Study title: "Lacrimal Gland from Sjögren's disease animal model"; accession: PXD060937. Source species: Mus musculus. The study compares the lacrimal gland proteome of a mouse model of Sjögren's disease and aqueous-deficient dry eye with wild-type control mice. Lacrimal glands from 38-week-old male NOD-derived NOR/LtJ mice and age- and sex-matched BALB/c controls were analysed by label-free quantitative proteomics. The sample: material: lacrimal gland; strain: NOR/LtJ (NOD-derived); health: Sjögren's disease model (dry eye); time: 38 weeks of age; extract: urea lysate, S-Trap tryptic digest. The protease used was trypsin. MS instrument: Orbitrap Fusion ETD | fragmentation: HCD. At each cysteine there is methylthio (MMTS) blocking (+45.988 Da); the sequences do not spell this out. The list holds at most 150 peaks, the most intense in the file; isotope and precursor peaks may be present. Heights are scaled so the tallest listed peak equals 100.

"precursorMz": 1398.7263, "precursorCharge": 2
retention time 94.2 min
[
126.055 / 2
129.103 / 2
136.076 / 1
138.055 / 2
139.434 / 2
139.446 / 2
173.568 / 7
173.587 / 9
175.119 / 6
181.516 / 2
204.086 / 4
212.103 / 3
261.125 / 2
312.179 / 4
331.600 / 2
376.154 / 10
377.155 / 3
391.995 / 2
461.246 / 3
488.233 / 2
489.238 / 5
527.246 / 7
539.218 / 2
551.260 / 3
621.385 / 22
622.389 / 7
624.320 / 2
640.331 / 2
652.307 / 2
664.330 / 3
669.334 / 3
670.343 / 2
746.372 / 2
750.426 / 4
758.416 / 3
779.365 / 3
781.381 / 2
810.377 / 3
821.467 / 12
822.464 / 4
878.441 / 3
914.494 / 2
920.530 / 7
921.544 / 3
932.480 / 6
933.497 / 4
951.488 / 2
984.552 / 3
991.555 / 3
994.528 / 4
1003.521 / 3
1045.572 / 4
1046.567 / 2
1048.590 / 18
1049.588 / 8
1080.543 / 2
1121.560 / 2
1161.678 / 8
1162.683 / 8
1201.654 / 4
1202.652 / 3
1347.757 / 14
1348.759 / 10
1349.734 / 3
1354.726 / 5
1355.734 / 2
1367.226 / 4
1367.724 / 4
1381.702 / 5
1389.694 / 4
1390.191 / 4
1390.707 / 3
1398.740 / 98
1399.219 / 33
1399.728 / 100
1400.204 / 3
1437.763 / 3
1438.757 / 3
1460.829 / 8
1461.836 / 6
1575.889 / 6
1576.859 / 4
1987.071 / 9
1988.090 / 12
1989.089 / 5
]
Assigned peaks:
ion	m/z
y1	175.119
y2	312.179
y5	621.385
y6	750.426
y7	821.467
y8	920.530
y9	991.555
y10	1048.590
y11	1161.678
y12	1347.757
y13	1460.829
y14	1575.889
y18	1987.071
b2	261.125
b3	376.154
b4	489.238
b5	652.307
b7	810.377
b7-CH4SO	746.372
a4	461.246
precursor-H2O^2	1389.694
int. PSNID	527.246
int. M(ox)DLY	539.218
int. PSNIDI	640.331
Y immonium	136.076
b3+i	377.155
y5+i	622.389
y7+i	822.464
y10+i	1049.588
y11+i	1162.683
y12+i	1348.759
precursor-H2O^2+i	1390.191
y13+i	1461.836
y18+i	1988.090
y18+2i	1989.089
Rank 1: LM(ox)DLYGTPSNIDIWLGAVAEPLVHR (99%)
PTMs: oxidation on M2 | Molecular formula: C127H198N32O37S | Monoisotopic mass: 2795.4316 Da | Intensity explained: 38% | Bond coverage: 17 of 24 | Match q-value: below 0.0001 | Species: Mus musculus | Observed mass: 2795.438 Da